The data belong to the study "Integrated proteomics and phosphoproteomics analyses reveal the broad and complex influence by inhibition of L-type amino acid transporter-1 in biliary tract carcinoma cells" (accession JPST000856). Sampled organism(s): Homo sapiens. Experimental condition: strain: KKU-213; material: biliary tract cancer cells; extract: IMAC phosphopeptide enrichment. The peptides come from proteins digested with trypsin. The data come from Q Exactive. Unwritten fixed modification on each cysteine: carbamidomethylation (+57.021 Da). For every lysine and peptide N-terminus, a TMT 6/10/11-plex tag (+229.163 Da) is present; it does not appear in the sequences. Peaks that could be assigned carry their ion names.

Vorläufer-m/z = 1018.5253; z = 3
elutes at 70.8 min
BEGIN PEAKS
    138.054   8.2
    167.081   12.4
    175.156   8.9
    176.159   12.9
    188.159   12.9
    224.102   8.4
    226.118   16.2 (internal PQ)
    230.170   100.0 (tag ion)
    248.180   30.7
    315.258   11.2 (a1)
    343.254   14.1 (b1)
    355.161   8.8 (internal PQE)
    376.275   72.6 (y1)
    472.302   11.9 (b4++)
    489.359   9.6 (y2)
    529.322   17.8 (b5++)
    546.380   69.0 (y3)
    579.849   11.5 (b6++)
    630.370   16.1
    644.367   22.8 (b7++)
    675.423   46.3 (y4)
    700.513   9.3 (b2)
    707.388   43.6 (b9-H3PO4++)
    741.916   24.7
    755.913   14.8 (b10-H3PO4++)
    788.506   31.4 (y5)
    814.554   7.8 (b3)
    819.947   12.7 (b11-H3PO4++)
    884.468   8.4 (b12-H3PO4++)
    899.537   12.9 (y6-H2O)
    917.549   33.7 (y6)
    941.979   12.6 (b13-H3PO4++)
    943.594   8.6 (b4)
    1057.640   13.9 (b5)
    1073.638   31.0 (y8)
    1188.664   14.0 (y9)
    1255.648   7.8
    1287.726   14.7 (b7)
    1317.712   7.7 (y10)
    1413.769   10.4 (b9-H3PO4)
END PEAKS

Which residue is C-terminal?
K = lysine.

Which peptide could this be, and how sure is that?
IKNENTEGS[+79.9663]PQEDGVELEGLK, 99%

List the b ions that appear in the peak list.
b1, b2, b3, b4, b5, b6 and b7.

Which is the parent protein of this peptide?
DNA topoisomerase 2-alpha (TOP2A, P11388), residues 1239 to 1259.

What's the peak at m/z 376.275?
That's y1 at m/z 376.275, in other words the last residue (K), charge 1+.